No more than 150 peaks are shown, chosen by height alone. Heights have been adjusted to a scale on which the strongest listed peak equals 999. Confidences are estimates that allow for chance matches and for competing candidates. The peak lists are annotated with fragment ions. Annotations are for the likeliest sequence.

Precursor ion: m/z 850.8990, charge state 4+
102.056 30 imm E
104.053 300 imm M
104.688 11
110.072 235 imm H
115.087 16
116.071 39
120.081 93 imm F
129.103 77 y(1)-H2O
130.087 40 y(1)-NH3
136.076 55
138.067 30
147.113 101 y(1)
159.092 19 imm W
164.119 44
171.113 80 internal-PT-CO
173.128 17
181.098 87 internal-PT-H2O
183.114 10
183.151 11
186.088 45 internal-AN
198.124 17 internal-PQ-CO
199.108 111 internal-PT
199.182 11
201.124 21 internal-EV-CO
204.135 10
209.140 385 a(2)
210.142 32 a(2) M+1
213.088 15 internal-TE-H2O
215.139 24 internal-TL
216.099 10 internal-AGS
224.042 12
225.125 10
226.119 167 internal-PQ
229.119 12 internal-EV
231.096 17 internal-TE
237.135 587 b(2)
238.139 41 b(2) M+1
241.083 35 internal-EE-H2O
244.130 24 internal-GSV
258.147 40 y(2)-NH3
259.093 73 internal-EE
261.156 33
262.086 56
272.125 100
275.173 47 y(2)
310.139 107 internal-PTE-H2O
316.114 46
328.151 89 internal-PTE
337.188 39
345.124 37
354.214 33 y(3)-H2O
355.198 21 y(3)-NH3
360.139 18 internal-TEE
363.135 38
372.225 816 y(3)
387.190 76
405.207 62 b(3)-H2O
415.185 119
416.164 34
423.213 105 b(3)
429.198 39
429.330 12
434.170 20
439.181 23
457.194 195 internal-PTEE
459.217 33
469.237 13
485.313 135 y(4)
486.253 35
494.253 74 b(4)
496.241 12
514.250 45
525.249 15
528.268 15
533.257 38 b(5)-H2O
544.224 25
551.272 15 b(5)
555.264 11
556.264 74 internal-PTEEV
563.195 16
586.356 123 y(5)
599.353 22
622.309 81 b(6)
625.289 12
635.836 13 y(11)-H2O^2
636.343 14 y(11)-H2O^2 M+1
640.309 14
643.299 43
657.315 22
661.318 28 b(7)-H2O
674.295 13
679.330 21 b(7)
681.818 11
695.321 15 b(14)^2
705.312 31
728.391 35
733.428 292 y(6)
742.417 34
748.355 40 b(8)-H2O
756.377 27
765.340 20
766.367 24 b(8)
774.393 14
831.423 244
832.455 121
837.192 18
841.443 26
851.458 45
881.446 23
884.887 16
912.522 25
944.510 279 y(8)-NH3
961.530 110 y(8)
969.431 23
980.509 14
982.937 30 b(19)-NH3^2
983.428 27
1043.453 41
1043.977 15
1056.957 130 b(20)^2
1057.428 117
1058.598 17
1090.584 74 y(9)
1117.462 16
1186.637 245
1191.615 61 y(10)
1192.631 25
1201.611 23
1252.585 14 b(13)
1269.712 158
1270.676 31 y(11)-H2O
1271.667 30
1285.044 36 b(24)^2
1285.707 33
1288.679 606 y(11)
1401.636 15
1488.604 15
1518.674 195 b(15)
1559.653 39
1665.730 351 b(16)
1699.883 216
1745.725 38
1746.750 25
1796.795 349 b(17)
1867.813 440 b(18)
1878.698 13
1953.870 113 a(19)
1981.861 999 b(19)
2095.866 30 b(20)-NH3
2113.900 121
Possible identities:
1) HVWAGAGSVNESGHEFMANMPTEEVFTLPQK 99%
Modifications: none; Monoisotopic mass: 3399.5652 Da; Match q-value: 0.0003; Protein: Aminopeptidase AmpS (ampS, P39762); Order not fixed by the main ion series: H1-V2, V9-G13

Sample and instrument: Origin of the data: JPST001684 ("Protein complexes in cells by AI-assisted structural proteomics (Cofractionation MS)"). The sample derives from Bacillus subtilis subsp. subtilis str. 168. The protease here was trypsin. Measured on Q Exactive.